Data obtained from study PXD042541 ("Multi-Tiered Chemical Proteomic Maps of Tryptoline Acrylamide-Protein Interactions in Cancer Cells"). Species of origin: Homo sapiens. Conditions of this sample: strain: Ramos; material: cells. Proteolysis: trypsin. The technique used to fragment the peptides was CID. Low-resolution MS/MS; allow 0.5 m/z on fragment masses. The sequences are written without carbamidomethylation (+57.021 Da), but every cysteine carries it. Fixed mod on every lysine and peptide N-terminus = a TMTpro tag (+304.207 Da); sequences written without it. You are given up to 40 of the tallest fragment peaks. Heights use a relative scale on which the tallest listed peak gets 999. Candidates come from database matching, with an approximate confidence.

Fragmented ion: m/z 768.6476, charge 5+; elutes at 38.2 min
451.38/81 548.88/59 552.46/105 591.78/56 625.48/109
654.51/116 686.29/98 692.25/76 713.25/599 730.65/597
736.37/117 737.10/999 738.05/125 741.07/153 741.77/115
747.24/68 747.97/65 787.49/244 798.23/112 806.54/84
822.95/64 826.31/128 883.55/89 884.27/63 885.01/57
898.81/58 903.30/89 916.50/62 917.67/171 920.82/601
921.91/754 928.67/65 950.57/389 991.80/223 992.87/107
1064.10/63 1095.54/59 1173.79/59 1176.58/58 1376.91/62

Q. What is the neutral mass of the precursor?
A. That works out to 3838.202 Da: (m/z − 1.00728) × 5.

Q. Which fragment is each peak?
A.
ion	m/z
y1	451.38
y2	552.46
y6	991.80
y8²⁺	741.07
y10²⁺	826.31
y11²⁺	883.55
b10³⁺	692.25
b11²⁺	1095.54
b11³⁺	730.65
b13³⁺	787.49
b14³⁺	806.54
b15³⁺	950.57
y6 13C	992.87

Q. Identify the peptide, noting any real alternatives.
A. KESKEEETSIDVAGKPNEVTK
Reliability: 0.99

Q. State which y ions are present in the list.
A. y1, y2, y6, y8, y10 and y11.